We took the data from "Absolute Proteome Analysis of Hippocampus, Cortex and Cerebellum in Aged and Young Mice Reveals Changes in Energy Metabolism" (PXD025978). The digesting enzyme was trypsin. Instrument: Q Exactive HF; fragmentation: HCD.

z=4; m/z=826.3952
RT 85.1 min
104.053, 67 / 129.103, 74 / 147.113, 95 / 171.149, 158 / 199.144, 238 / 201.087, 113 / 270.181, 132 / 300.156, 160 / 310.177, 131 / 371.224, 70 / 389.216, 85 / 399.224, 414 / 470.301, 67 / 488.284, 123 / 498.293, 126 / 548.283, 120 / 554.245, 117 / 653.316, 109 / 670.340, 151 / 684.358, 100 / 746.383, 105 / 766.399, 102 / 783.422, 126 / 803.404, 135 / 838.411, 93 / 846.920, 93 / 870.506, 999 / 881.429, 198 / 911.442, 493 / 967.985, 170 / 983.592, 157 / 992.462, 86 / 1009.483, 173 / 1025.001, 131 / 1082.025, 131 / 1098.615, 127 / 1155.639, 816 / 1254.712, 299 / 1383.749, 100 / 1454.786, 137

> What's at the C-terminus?
Lysine, written K.

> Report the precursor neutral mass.
Neutral mass: 3301.552 Da; formula: (m/z − 1.00728) × 4.

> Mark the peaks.
104.05 M immonium | 129.10 y(1)-H2O | 147.11 y(1) | 310.18 y(2) | 548.28 b(4) | 554.25 y(4) | 653.32 y(5) | 746.38 b(13)²⁺ | 766.40 y(6) | 803.40 b(14)²⁺ | 838.41 b(15)-NH3²⁺ | 846.92 b(15)²⁺ | 881.43 y(7) | 911.44 b(16)²⁺ | 967.99 b(17)²⁺ | 992.46 y(8)-NH3 | 1009.48 y(8) | 1025.00 b(18)²⁺ | 1082.03 b(19)²⁺

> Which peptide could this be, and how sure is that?
RYLDGLTAERTSQNSELNNMQDLVEDYK [99%]
Probable second peptide in the scan: VVAEVGDIPTALVQNK [z=2] - 199.14 b(2) | 270.18 b(3) | 389.22 y(3) | 399.22 b(4) | 488.28 y(4) | 498.29 b(5) | 670.34 b(7) | 783.42 b(8) | 870.51 y(8) | 983.59 y(9) | 1098.62 y(10) | 1155.64 y(11) | 1254.71 y(12) | 1383.75 y(13) | 1454.79 y(14)